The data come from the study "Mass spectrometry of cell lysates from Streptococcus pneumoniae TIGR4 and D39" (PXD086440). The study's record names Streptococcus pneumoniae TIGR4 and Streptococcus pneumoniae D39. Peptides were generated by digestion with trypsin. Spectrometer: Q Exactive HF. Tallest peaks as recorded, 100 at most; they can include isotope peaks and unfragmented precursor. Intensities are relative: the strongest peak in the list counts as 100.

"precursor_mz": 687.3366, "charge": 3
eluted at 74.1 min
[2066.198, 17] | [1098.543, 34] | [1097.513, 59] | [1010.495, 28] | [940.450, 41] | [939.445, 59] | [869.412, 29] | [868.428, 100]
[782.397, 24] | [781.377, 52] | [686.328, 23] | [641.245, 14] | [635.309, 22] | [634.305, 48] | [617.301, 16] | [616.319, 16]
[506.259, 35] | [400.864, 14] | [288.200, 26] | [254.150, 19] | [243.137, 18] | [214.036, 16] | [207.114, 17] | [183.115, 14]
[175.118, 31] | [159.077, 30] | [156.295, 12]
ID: ASLETNSFLSAASFQETTR
P(correct): 0.99
Precursor mass error: +1.0 ppm
Explained intensity: 66%
Cleavages seen: 9 of 18
Source protein: DNA-directed RNA polymerase subunit beta' (rpoC, Q04IK7)
Order taken from the database: A1-S2, L3-L9, E16-T18
Fragment ions:
159.077: b2
175.118: y1
254.150: b3-H2O
506.259: y4
617.301: y5-NH3
634.305: y5
635.309: y5 isotope
781.377: y6
868.428: y7
939.445: y8
940.450: y8 isotope
1010.495: y9
1097.513: y10